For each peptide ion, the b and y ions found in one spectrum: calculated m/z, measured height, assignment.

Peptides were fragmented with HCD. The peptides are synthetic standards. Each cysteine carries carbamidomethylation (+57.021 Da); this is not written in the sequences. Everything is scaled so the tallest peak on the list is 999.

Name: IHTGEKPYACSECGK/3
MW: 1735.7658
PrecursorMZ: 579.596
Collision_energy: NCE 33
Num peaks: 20
147.113 83 y1
204.134 130 y2
251.150 999 b2
352.198 107 b3
364.165 245 y3
370.639 20 y6^2
463.740 12 b8^2
493.208 82 y4
538.262 56 b5
579.274 54 b10^2
580.240 397 y5
600.263 183 y10^2
666.357 32 b6
693.295 169 y12^2
740.270 332 y6
743.819 761 y13^2
811.307 446 y7
974.371 215 y8
1071.423 975 y9
1199.518 32 y10

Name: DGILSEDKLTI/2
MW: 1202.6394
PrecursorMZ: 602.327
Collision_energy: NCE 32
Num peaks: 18
132.102 239 y1
173.056 101 b2
233.150 260 y2
286.140 999 b3
399.224 93 b4
459.761 14 y8^2
474.329 68 y4
486.256 104 b5
536.780 18 b10^2
589.356 113 y5
615.298 31 b6
718.398 149 y6
730.325 29 b7
805.430 608 y7
858.420 76 b8
918.514 452 y8
971.504 236 b9
1072.552 99 b10

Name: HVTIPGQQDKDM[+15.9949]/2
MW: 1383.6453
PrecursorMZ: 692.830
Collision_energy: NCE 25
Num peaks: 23
166.053 23 y1
237.135 999 b2
281.080 57 y2
338.182 221 b3
409.175 72 y3
451.266 514 b4
467.700 39 y8^2
524.202 52 y4
548.319 13 b5
605.341 9 b6
610.307 237 b11^2
624.300 30 y11^2
733.399 31 b7
780.319 7 y6
837.341 39 y7
861.458 31 b8
934.393 925 y8
976.485 42 b9
1047.478 93 y9
1104.580 20 b10
1148.525 490 y10
1219.607 7 b11
1247.594 58 y11

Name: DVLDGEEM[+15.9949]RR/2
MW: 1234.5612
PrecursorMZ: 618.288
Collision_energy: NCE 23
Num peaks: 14
175.119 41 y1
215.103 48 b2
328.187 23 b3
397.185 999 y6^2
443.214 14 b4
454.698 29 y7^2
478.255 53 y3
511.240 36 y8^2
560.774 493 y9^2
607.298 30 y4
629.278 22 b6
758.320 26 b7
793.362 8 y6
1061.457 24 b9

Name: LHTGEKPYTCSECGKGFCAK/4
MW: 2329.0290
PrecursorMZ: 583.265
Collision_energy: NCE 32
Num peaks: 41
147.113 126 y1
218.150 83 y2
251.150 999 b2
352.198 120 b3
355.686 21 y6^2
378.181 69 y3
382.208 14 b7^2
384.197 56 y7^2
464.212 146 y8^2
514.264 11 b9^2
525.249 51 y4
528.734 26 y9^2
538.262 56 b5
555.567 148 y14^3
572.250 100 y10^2
582.270 364 y5
583.596 14 b15^3
594.279 17 b10^2
598.265 67 y15^3
637.795 26 b11^2
651.626 25 b17^3
652.265 153 y11^2
660.287 128 y17^3
666.357 54 b6
693.969 724 y18^3
702.317 25 b12^2
702.789 319 y12^2
710.365 37 y6
728.648 25 b19^3
739.656 38 y19^3
767.387 129 y7
784.321 170 y13^2
810.843 21 b14^2
832.847 481 y14^2
896.894 31 y15^2
927.418 92 y8
976.935 14 b17^2
1056.460 34 y9
1143.492 57 y10
1303.523 20 y11
1404.570 16 y12

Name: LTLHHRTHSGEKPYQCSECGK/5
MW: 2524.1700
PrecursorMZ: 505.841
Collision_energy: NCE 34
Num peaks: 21
147.113 235 y1
204.134 461 y2
215.139 247 b2
364.165 819 y3
370.639 90 y6^2
493.208 335 y4
498.778 75 b8^2
553.290 55 b14^3
564.726 185 y9^2
580.240 591 y5
628.774 71 y10^2
635.326 361 b11^2
641.953 154 y16^3
687.639 999 y17^3
721.806 73 y12^2
733.325 450 y18^3
740.270 623 y6
765.322 138 y13^2
868.329 138 y7
1031.392 85 y8
1128.445 170 y9